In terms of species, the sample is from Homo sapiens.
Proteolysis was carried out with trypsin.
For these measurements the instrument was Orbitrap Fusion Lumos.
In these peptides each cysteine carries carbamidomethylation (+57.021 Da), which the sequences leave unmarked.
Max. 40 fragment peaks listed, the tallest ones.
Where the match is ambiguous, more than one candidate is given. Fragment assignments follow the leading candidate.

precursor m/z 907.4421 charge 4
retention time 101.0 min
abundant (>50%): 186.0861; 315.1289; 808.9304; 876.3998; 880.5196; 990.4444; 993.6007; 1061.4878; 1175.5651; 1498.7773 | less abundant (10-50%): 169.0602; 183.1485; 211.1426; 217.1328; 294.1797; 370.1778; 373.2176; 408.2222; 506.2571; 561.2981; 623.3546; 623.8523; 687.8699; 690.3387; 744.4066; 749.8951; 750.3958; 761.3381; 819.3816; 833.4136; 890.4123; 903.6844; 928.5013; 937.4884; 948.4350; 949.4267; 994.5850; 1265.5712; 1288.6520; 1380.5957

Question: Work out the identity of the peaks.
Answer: 373.22 y3; 561.30 y5; 690.34 y6; 819.38 y7; 876.40 y8; 990.44 y9; 1061.49 y10; 1265.57 y12; 1380.60 y13; 880.52 b8; 993.60 b9; 623.35 b11++; 687.87 b12++; 744.41 b13++; 808.93 b14++; 937.49 b16++; 928.50 b16-H2O++; 186.09 AN internal; 623.85 b11++ M+1

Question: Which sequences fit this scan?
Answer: {"LLRPSLAELHDELEKEPFEDGFANGEESTPTR": "confident, 99%"}